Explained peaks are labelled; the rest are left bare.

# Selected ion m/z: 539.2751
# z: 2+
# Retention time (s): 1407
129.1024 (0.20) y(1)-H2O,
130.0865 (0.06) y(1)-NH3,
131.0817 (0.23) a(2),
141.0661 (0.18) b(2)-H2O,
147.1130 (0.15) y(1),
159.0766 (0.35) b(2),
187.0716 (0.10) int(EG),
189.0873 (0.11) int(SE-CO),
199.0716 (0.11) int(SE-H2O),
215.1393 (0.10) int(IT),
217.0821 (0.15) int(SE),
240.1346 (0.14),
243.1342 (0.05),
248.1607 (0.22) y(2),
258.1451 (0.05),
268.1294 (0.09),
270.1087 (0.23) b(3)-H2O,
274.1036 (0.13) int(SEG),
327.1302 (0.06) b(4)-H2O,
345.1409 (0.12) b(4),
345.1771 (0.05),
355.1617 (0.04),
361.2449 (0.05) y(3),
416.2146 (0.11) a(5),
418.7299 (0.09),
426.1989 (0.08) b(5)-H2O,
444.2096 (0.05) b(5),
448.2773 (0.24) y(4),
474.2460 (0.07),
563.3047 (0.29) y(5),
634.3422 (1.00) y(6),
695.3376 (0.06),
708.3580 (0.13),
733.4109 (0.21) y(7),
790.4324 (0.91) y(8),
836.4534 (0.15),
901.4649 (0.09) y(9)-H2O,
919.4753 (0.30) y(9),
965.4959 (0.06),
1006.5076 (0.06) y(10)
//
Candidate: ASEGVADSITK, secure
Modified residues: none; Mass error: +0.6 ppm; Explained intensity: 86%; Bonds covered: 10 of 10; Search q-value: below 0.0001; From protein: Phosphate acyltransferase (plsX, A0AA86AJB6); Location: 233-243; Precursor neutral mass: 1076.536 Da; Order not shown by the fragments: none

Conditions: Species in the dataset: Sulfurospirillum multivorans and Sulfurospirillum cavolei NBRC 109482. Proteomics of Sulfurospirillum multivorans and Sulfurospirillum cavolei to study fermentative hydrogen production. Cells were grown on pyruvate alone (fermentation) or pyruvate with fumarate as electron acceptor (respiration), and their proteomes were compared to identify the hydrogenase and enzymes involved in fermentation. The sample: material: cells; extract: crude extract, short SDS gel cleanup. The protein sample was treated with trypsin for digestion. MS/MS on Orbitrap Fusion, fragmentation by HCD.